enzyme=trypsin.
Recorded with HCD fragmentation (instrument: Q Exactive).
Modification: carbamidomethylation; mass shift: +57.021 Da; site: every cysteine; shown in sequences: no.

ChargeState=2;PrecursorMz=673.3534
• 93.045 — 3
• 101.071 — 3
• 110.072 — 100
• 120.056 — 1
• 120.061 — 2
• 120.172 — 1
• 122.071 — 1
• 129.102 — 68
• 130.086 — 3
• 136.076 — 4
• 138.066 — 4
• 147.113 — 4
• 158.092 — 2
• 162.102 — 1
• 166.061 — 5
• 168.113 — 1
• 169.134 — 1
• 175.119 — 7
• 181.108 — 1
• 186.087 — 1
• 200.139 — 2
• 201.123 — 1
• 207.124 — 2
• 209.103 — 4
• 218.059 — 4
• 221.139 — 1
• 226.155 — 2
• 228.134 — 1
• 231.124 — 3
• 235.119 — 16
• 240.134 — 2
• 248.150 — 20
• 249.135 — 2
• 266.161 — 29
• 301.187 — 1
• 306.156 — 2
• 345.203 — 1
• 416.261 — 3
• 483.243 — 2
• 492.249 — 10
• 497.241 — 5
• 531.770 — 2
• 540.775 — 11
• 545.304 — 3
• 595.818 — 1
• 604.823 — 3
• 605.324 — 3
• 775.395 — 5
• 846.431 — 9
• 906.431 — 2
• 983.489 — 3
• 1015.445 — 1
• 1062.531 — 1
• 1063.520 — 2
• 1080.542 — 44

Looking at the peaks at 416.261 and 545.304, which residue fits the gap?
The observed gap, 129.043, agrees with the residue mass of glutamate (E), 129.043.

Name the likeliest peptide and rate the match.
HKPHATEEQLR (confidence 99%)

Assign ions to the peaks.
{"101.071": "imm(Q)", "110.072": "imm(H)", "158.092": "y1-NH3", "175.119": "y1", "181.108": "int(HA-CO)", "207.124": "int(PH-CO)", "209.103": "int(HA)", "226.155": "int(KP)", "235.119": "int(PH)", "248.150": "b2-H2O", "249.135": "b2-NH3", "266.161": "b2", "306.156": "int(PHA)", "345.203": "b3-H2O", "416.261": "y3", "483.243": "b4-NH3", "492.249": "y8++", "531.770": "y9-H2O++", "540.775": "y9++", "545.304": "y4", "595.818": "y10-H2O++", "604.823": "y10++", "605.324": "y10++ 13C", "775.395": "y6", "846.431": "y7", "983.489": "y8", "1062.531": "y9-H2O", "1063.520": "y9-NH3", "1080.542": "y9"}

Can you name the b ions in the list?
b2.